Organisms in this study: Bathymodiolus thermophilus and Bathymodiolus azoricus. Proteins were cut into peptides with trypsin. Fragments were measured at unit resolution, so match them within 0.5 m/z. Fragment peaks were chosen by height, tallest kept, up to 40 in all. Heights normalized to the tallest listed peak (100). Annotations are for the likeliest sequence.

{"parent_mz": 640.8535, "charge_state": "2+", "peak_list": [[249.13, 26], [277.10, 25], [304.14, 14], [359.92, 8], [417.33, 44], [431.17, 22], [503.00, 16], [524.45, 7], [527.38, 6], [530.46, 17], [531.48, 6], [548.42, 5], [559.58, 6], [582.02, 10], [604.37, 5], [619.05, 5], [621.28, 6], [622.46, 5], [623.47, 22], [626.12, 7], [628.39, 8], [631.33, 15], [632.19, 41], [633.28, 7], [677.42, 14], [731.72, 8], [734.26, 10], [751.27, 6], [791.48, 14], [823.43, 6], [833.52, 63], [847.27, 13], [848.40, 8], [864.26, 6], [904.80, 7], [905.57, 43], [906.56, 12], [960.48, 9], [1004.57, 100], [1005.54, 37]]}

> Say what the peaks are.
- 249.13: a2
- 277.10: b2
- 304.14: y2
- 417.33: y3
- 503.00: y8(2+)
- 530.46: y4
- 531.48: y4 isotope
- 559.58: y9(2+)
- 604.37: b5
- 632.19: precursor-H2O(2+)
- 677.42: y5
- 734.26: b6-NH3
- 751.27: b6
- 791.48: y6
- 905.57: y7
- 906.56: y7 isotope
- 960.48: b8-NH3
- 1004.57: y8
- 1005.54: y8 isotope

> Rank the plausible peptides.
YIVNNFIIER (prob. 99%)